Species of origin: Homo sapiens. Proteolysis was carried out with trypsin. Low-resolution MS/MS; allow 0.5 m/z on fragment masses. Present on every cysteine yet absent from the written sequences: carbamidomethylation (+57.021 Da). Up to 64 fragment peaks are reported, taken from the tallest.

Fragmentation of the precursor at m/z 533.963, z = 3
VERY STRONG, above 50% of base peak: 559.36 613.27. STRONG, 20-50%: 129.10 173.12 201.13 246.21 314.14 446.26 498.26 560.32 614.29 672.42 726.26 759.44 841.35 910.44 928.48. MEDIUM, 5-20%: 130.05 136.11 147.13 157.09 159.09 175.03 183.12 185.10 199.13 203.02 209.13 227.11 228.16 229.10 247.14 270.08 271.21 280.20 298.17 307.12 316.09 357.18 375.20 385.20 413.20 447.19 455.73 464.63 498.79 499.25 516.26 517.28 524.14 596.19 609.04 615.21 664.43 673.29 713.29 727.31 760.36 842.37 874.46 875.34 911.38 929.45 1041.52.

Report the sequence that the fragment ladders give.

Taking the precursor at m/z 533.963 with its charge of 3+, we get a neutral mass of 1598.867 Da.

The y-ion series, read from the C-terminus, with a start of 19.018 (water plus a proton):
y1 147.13: +128.11 = K/Q
y2 246.21: +99.08 = V
y3 375.20: +128.99 = E
y4 446.26: +71.06 = A
y5 559.36: +113.10 = L/I
y6 672.42: +113.06 = L/I
y7 759.44: +87.02 = S
y8 874.46: +115.02 = D
MH+ minus the last y ion: 725.41 = a gap, left open

From a start of one proton (1.007), the b ions read from the N-terminal end:
b2 271.21: +270.20 = a gap that fits N + R (order open)
b3 385.20: +113.99 = N
b4 498.26: +113.06 = L/I
b5 613.27: +115.01 = D
b6 726.26: +112.99 = L/I
b7 841.35: +115.09 = D
b8 928.48: +87.13 = S
b9 1041.52: +113.04 = L/I

The steps fix [gap 270.20]NLDLDSLLAEV(K/Q), where a mass stands for residues that they leave open. L = Leu or Ile.

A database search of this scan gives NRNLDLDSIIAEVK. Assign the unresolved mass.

- NR: calculated 270.144, observed 270.20
The whole peptide comes to 1598.863 Da, against 1598.867 measured.

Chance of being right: 99%
Labelled peaks: y_1-H2O (129.10); b_2²⁺ (136.11); y_1 (147.13); y_2-NH3 (229.10); y_2 (246.21); b_2 (271.21); y_5²⁺ (280.20); b_5²⁺ (307.12); a_3 or y_3-H2O (357.18); y_3 (375.20); b_3 (385.20); y_4 (446.26); y_4 iso1 (447.19); b_8-H2O²⁺ (455.73); b_8²⁺ (464.63); b_4 (498.26); y_5 (559.36); y_5 iso1 (560.32); b_5 (613.27); b_5 iso1 (614.29); y_6 (672.42); y_6 iso1 (673.29); b_6 (726.26); y_7 (759.44); y_7 iso1 (760.36); b_7 (841.35); b_7 iso1 (842.37); y_8 (874.46); y_8 iso1 (875.34); b_8-H2O (910.44); b_8 (928.48); b_8 iso1 (929.45); b_9 (1041.52)